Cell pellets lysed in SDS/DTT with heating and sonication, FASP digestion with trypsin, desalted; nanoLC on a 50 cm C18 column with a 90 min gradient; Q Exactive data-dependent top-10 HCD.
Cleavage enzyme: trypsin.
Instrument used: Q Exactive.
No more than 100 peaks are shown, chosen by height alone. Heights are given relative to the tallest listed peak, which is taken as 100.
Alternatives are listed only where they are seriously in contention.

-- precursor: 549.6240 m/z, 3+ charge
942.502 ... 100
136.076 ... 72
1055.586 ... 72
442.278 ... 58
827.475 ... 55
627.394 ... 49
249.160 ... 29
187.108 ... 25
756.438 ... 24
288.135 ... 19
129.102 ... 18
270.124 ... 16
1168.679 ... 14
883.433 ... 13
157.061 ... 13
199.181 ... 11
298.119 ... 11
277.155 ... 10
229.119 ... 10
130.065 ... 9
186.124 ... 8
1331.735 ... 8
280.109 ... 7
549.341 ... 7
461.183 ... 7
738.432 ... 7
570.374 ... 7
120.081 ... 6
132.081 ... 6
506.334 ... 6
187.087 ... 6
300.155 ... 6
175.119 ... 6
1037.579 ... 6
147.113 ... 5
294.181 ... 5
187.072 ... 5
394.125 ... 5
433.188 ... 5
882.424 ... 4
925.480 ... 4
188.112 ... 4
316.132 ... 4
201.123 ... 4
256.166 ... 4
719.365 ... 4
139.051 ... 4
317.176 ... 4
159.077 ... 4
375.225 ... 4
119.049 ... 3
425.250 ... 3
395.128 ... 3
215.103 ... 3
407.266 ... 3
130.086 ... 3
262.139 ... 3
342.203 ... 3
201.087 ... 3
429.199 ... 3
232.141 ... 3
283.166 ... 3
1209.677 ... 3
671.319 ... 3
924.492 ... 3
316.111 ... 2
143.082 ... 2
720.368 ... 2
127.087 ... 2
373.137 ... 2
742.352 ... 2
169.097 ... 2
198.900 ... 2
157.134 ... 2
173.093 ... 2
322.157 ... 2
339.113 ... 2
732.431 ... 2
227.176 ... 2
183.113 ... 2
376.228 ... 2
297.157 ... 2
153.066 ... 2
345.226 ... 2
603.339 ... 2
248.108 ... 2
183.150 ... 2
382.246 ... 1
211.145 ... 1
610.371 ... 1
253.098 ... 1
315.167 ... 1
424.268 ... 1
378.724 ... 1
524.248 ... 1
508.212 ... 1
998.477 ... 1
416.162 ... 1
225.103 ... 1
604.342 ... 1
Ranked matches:
  EWYIIDAEGKPLGR, 99%
Mods: none | Molecular formula: C76H115N19O22 | Matched intensity: 72% | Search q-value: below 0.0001 | Protein match: Large ribosomal subunit protein uL13 (rplM, A0A0B7GQB7) | Protein positions: 14-27 | Precursor neutral mass: 1645.850 Da | Order taken from the database: E1-W2
Peaks accounted for: 175.12 -> y1 | 232.14 -> y2 | 345.23 -> y3 | 442.28 -> y4 | 570.37 -> y5 | 627.39 -> y6 | 756.44 -> y7 | 378.72 -> y7^2 | 827.48 -> y8 | 942.50 -> y9 | 1055.59 -> y10 | 1168.68 -> y11 | 1331.74 -> y12 | 316.13 -> b2 | 424.27 -> y4-18 | 425.25 -> y4-17 | 610.37 -> y6-17 | 738.43 -> y7-18 | 924.49 -> y9-18 | 925.48 -> y9-17 | 1037.58 -> y10-18 | 298.12 -> b2-18 | 461.18 -> b3-18 | 288.14 -> a2 | 159.08 -> internal DA-28 | 173.09 -> internal AE-28 | 183.15 -> internal PL-28 | 186.12 -> internal GK | 187.07 -> internal DA | 199.18 -> internal II-28 | 201.09 -> internal AE | 201.12 -> internal ID-28 | 211.15 -> internal PL | 227.18 -> internal II | 229.12 -> internal ID | 249.16 -> internal YI-28 | 277.16 -> internal YI | 297.16 -> internal EGK-18 | 300.16 -> internal IDA | 315.17 -> internal EGK | 342.20 -> internal IID | 373.14 -> internal DAEG | 136.08 -> Imm-Y
Likely interfering peptide: EDLAFFDSR (2+, m/z 550.26): 429.20 -> b4 | 524.25 -> y4 | 671.32 -> y5 | 742.35 -> y6